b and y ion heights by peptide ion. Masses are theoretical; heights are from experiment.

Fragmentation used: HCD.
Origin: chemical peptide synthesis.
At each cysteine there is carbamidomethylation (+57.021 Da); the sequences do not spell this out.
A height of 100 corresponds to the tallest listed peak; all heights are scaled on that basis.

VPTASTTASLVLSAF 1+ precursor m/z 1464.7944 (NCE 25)
729.378 14 b(8)
816.410 21 b(9)
929.494 53 b(10)
1028.562 100 b(11)
1141.646 68 b(12)
1228.678 26 b(13)
1299.715 31 b(14)

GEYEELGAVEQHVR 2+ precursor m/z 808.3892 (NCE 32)
175.119 8 y(1)
187.071 10 b(2)
274.187 5 y(2)
350.135 11 b(3)
411.246 7 y(3)
419.730 1 y(7)^2
448.241 3 y(8)^2
479.177 8 b(4)
504.783 3 y(9)^2
539.305 12 y(4)
569.304 3 y(10)^2
608.220 5 b(5)
633.826 3 y(11)^2
668.347 18 y(5)
715.357 5 y(12)^2
721.333 2 b(13)^2
767.416 22 y(6)
778.325 1 b(7)
838.453 19 y(7)
849.362 2 b(8)
895.474 100 y(8)
1008.559 42 y(9)
1137.601 26 y(10)
1266.644 12 y(11)
1342.591 1 b(12)
1429.707 2 y(12)
1441.659 1 b(13)

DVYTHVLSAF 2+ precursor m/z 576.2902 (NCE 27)
166.086 100 y(1)
215.103 17 b(2)
237.123 25 y(2)
324.155 8 y(3)
378.166 2 b(3)
414.716 1 b(7)^2
437.239 2 y(4)
458.232 3 b(8)^2
469.243 2 y(8)^2
493.751 2 b(9)^2
616.273 14 b(5)
673.367 4 y(6)
715.341 40 b(6)
774.414 7 y(7)
828.425 43 b(7)
915.457 27 b(8)
937.478 34 y(8)
986.494 17 b(9)

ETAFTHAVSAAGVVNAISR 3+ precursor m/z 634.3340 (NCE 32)
175.119 14 y(1)
231.098 5 b(2)
262.151 12 y(2)
330.195 4 y(6)^2
375.235 19 y(3)
446.272 27 y(4)
508.246 6 b(10)^2
560.315 92 y(5)
659.383 100 y(6)
676.376 3 y(14)^2
687.310 4 b(6)
728.365 4 b(15)^2
758.347 7 b(7)
815.473 57 y(8)
835.952 4 y(17)^2
857.415 15 b(8)
886.510 19 y(9)
944.447 6 b(9)
957.548 5 y(10)
1015.484 7 b(10)
1044.580 9 y(11)
1086.521 6 b(11)
1143.543 29 b(12)
1214.685 4 y(13)
1242.611 10 b(13)

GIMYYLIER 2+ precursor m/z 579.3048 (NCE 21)
171.113 25 b(2)
175.119 6 y(1)
302.153 36 b(3)
304.162 12 y(2)
417.246 24 y(3)
428.732 3 y(6)^2
465.217 14 b(4)
494.252 78 y(7)^2
530.330 35 y(4)
628.280 10 b(5)
693.393 87 y(5)
741.364 9 b(6)
854.448 4 b(7)
856.456 100 y(6)
983.491 3 b(8)
987.497 77 y(7)

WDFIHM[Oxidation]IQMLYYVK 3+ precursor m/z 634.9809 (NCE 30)
147.113 87 y(1)
246.181 22 y(2)
302.114 42 b(2)
409.245 23 y(3)
572.308 50 y(4)
671.338 87 y(10)^2
685.392 52 y(5)
727.880 16 y(11)^2
801.415 54 y(12)^2
816.432 100 y(6)
858.928 72 y(13)^2
944.491 49 y(7)
1057.575 46 y(8)
1204.610 16 y(9)

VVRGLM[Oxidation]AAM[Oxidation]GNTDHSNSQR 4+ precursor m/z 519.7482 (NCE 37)
175.119 31 y(1)
263.179 4 b(5)^2
303.178 9 y(2)
336.697 23 b(6)^2
355.245 8 b(3)
364.675 25 y(6)^2
372.215 10 b(7)^2
390.210 20 y(3)
412.267 6 b(4)
422.189 8 y(7)^2
472.713 9 y(8)^2
504.252 30 y(4)
525.351 63 b(5)
529.734 11 y(9)^2
558.245 47 y(10)^2
591.284 100 y(5)
617.308 6 b(12)^2
631.763 21 y(11)^2
667.281 6 y(12)^2
672.386 37 b(6)
728.343 61 y(6)
743.423 36 b(7)
814.460 12 b(8)
843.370 23 y(7)
944.418 17 y(8)
1058.461 6 y(9)
1115.482 14 y(10)